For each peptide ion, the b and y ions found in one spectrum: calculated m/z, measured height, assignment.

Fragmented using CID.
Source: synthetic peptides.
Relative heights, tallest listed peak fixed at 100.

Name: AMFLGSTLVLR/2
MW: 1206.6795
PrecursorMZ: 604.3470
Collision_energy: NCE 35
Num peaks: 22
175.12 5 y1
203.08 6 b2
288.20 18 y2
344.72 2 y6++
350.15 35 b3
373.23 3 y7++
387.27 23 y3
429.77 4 y8++
463.24 31 b4
500.36 21 y4
503.31 61 y9++
520.26 19 b5
568.83 21 y10++
601.40 1 y5
688.44 21 y6
708.34 7 b7
745.46 100 y7
821.42 8 b8
858.54 29 y8
920.49 13 b9
1005.61 23 y9
1033.58 12 b10

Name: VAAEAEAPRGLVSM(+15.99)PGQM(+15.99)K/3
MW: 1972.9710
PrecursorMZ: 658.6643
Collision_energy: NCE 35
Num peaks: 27
242.15 3 b3
288.64 1 y5++
371.19 6 b4
405.68 2 y7++
442.23 6 b5
455.21 2 y8++
533.29 5 b11++
571.27 6 b6
576.28 20 y5
582.82 9 b12++
618.32 1 y11++
626.34 3 b13++
642.31 8 b7
666.84 13 y12++
699.86 13 b14++
702.36 28 y13++
723.32 3 y6
766.88 51 y14++
802.40 64 y15++
810.35 8 y7
866.92 37 y16++
902.44 100 y17++
909.42 3 y8
914.44 2 b18++
937.96 17 y18++
1065.57 2 b11
1164.64 3 b12

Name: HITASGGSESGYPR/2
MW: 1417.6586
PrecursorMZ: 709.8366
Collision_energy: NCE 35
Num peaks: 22
251.15 27 b2
272.17 4 y2
352.20 3 b3
423.24 3 b4
435.24 1 y3
492.26 6 y4
510.27 4 b5
567.29 3 b6
579.29 9 y5
624.31 2 b7
641.31 3 y13++
795.36 3 y7
840.38 5 b9
852.38 7 y8
909.41 16 y9
927.42 1 b10
984.44 1 b11
996.44 17 y10
1067.48 17 y11
1147.50 6 b12
1168.52 100 y12
1281.61 5 y13

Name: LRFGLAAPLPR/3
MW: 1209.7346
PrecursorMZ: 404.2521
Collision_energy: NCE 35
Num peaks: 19
175.12 1 y1
241.66 57 y4++
272.17 6 y2
277.18 18 y5++
294.19 1 b5++
312.70 4 y6++
329.71 15 b6++
365.22 88 b7++
385.26 11 y3
470.29 1 b9++
471.28 2 y9++
474.28 2 b4
482.31 100 y4
549.33 1 y10++
553.35 6 y5
587.37 8 b5
624.38 2 y6
658.40 28 b6
729.44 16 b7

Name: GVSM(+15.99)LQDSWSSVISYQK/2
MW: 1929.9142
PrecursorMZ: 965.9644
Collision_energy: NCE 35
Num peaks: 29
275.17 2 y2
438.23 19 y3
504.25 11 b5
525.27 100 y4
632.31 13 b6
638.35 57 y5
714.34 3 y12++
737.42 19 y6
747.33 22 b7
770.89 5 y13++
824.45 35 y7
834.37 19 b8
844.40 15 y14++
887.92 45 y15++
911.48 76 y8
937.45 6 y16++
1020.45 22 b9
1097.56 33 y9
1107.48 11 b10
1184.59 42 y10
1194.51 4 b11
1293.58 18 b12
1299.62 50 y11
1406.66 50 b13
1427.68 38 y12
1493.69 11 b14
1540.76 11 y13
1656.76 7 b15
1784.82 5 b16

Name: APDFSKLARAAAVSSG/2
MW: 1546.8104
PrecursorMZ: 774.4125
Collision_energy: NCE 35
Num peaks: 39
250.10 2 y3
284.12 3 b3
349.17 2 y4
359.70 4 y8++
395.21 1 y9++
415.72 3 b8++
420.21 3 y5
431.19 4 b4
451.76 2 y10++
491.25 3 y6
493.77 2 b9++
515.80 2 y11++
518.22 8 b5
529.29 7 b10++
559.32 7 y12++
562.28 4 y7
564.81 17 b11++
600.33 30 b12++
632.85 16 y13++
646.32 15 b6
649.86 100 b13++
690.37 32 y14++
693.38 46 b14++
718.38 25 y8
736.90 32 b15++
738.89 45 y15++
759.40 27 b7
789.42 15 y9
830.44 10 b8
902.51 28 y10
986.54 13 b9
1030.60 14 y11
1057.58 8 b10
1117.63 13 y12
1128.62 18 b11
1199.65 9 b12
1264.70 5 y13
1298.72 5 b13
1379.73 2 y14

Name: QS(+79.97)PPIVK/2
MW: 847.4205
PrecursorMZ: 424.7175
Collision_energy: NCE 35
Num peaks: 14
147.11 87 y1
228.66 6 y4++
246.18 100 y2
277.19 12 y5++
296.06 23 b2
359.27 27 y3
360.69 9 y6++
393.12 25 b3
456.32 57 y4
490.17 2 b4
553.37 67 y5
603.25 6 b5
702.32 36 b6
720.37 11 y6